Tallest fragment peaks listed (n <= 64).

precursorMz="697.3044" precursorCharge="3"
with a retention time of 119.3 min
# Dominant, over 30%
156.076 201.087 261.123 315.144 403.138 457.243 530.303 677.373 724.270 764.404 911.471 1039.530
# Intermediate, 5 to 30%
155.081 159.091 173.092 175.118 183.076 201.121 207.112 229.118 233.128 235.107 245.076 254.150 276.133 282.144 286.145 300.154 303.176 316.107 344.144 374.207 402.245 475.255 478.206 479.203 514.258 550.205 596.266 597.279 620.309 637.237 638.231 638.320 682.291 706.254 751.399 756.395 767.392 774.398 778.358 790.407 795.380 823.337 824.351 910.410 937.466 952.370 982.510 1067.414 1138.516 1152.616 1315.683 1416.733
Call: WQYFGIDLDEVSSFSC(+57.02)H (0.99)
Elemental formula: C95H128N22O30S; Theoretical neutral mass: 2088.8887 Da; Precursor mass error: +1.3 ppm; Matched intensity: 31%; Bond coverage: 14 of 16; Species: Bacillus atrophaeus; Stretches of unproven order: W1-Q2, F4-G5
Annotated peaks: y1 = 156.076, W immonium = 159.091, b2 = 315.144, y2 = 316.107, int DLD = 344.144, y3 = 403.138, b3 = 478.206, y4 = 550.205, y5 = 637.237, b5 = 682.291, y6-H2O = 706.254, y6 = 724.270, b6-NH3 = 778.358, b6 = 795.380, y7 = 823.337, b7 = 910.410, y9 = 1067.414, b9 = 1138.516
Looks chimeric with: EAVPYLTYLGAFSFQVQR/3 at m/z 697.03, with y1 = 175.118, b2 = 201.087, b3 = 300.154, y2 = 303.176, y3 = 402.245, y4 = 530.303, y5 = 677.373, y6 = 764.404, b7 = 774.398, y7 = 911.471, b8 = 937.466, y8 = 982.510, y9 = 1039.530, y10 = 1152.616, y11 = 1315.683

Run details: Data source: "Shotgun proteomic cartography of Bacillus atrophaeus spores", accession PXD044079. Species of origin: Bacillus atrophaeus ATCC 9372. Conditions of this sample: strain: ATCC 9372; material: spores; extract: SDS-PAGE single band, trypsin digest. Proteins were cut into peptides with trypsin. Mass spectrometer: Q Exactive HF.